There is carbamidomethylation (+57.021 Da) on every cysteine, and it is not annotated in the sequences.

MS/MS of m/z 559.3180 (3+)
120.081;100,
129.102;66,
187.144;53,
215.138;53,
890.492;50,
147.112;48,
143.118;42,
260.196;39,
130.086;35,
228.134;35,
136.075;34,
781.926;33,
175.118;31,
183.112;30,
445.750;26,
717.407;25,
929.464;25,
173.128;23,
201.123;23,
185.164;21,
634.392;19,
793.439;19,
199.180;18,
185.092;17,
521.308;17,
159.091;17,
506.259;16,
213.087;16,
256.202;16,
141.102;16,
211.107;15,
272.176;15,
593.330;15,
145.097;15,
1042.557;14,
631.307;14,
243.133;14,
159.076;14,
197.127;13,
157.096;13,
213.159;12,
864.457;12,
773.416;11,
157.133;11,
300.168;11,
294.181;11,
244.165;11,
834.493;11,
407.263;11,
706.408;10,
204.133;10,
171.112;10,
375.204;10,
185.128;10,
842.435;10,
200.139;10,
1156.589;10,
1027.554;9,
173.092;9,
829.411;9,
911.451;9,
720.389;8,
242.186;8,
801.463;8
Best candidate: IESRPTSASLLNFLK, 99%
Monoisotopic mass: 1674.9305 Da
Mass error: +1.0 ppm
Protein: prephenate dehydratase (PHATRDRAFT_3267, B7G3D2)
Residues: 232-246
Measured neutral mass: 1674.932 Da
Peak assignments: immonium F = 120.08; y1-H2O = 129.10; a2 = 215.14; y1 = 147.11; y2 = 260.20; y1-NH3 = 130.09; y14^2 = 781.93; y13^2 = 717.41; b9 = 929.46; y5 = 634.39; y4 = 521.31; b10 = 1042.56; b2 = 243.13; y14-NH3^2 = 773.42; y3 = 407.26; y3^2 = 204.13; int. LNF = 375.20; b8 = 842.44; b9-H2O = 911.45; y2-H2O = 242.19

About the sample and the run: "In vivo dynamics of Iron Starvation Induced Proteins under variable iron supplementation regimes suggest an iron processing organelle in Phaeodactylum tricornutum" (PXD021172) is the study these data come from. Species of origin: Phaeodactylum tricornutum. Sample details: material: cells. Digestion of the proteins employed trypsin. The instrument was Q Exactive Plus.